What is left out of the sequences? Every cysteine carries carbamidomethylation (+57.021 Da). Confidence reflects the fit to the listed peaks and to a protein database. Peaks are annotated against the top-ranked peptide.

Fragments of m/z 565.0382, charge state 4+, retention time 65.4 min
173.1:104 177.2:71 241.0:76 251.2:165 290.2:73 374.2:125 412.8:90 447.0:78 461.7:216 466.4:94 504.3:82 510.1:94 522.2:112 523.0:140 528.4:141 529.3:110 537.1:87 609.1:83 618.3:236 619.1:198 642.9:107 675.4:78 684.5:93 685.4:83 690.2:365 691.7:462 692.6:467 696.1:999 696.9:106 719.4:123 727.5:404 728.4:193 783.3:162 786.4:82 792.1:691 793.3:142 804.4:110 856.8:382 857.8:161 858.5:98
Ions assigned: {"466.4": "y_3", "290.2": "y_4++", "618.3": "y_10++", "412.8": "y_10+++", "691.7": "y_11++", "727.5": "y_12++", "792.1": "y_13++", "856.8": "y_14++", "696.1": "y_17+++", "173.1": "b_2", "447.0": "b_4", "675.4": "b_6", "804.4": "b_7", "528.4": "y_13+++ or b_5-H2O"}
Proposed peptide: TACNVEEAFINTAKEIYRK (confidence 0.99)
Modified residues: only the fixed ones
Chemical formula: C98H157N27O32S
Calculated mass: 2256.1209 Da
Precursor error: +1.3 ppm
Share of listed intensity explained: 51%
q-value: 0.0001
Protein: RAB2B, member RAS onco family (RAB2B, A0A8D0MP41)
Taxon: Sus scrofa
Stretches of unproven order: T1-A2, C3-N4, I10-E15, Y17-K19

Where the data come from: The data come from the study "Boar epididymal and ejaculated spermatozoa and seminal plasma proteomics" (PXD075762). The sample comes from Sus scrofa domesticus. The sample: strain: Pietrain; material: epididymal spermatozoa; health: mature fertile; fraction: gel band 14; extract: SDS extraction, SDS-PAGE in-gel tryptic digest. Proteins were cut into peptides with trypsin. The measurements used LTQ Orbitrap Velos as the mass spectrometer and CID for fragmentation. Low-resolution MS/MS; allow 0.5 m/z on fragment masses.